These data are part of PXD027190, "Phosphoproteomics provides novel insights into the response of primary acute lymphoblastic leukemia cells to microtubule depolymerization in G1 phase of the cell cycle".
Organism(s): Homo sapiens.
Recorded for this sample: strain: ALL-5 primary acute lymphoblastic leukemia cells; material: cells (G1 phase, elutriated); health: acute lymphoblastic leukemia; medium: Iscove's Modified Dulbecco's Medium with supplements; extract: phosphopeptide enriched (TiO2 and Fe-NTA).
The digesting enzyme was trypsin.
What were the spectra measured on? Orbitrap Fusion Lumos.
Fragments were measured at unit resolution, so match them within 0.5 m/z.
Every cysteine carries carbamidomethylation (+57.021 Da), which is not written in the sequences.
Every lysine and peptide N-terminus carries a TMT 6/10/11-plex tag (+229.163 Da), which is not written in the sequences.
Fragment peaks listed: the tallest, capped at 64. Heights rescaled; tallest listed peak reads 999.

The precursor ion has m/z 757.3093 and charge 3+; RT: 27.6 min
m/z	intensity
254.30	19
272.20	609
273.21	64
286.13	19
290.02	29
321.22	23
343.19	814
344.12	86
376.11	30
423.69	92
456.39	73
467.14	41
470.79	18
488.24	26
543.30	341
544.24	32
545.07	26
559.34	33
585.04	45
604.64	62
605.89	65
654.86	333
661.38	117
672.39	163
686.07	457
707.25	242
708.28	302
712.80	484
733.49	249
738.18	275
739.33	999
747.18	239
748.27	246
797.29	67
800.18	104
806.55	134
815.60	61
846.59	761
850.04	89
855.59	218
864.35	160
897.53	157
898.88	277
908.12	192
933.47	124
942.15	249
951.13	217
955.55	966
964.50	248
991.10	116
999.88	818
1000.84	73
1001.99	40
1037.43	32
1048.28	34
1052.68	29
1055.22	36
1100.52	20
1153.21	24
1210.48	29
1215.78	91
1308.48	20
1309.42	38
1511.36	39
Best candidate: MNEEISS[+79.9663]DS[+79.9663]ESESLAPR
Conf.: 80%
Competing matches: MNEEISS[+79.9663]DSES[+79.9663]ESLAPR [15%]
Positional isomers that this scan does not fully resolve.
Species: Homo sapiens; Observed mass: 2268.906 Da
Labelled peaks for the first candidate: 272.20 is y2+ | 343.19 is y3+ | 456.39 is y4+ | 543.30 is y5+ | 672.39 is y6+ | 712.80 is y12++ | 955.55 is y16++ | 733.49 is b4+ | 846.59 is b5+ | 423.69 is b5++ | 933.47 is b6+ | 1100.52 is b7+ | 800.18 is b11++ | 864.35 is b12++ | 908.12 is b13++ | 964.50 is b14++ | 999.88 is b15++ | 1048.28 is b16++ | 1037.43 is y9-H2O+ | 559.34 is b8-H3PO4++ | 707.25 is b10-H3PO4++ | 815.60 is b12-H3PO4++ | 855.59 is b12-H2O++ | 951.13 is b15-H3PO4++ | 991.10 is b15-H2O++ | 544.24 is y5+ 13C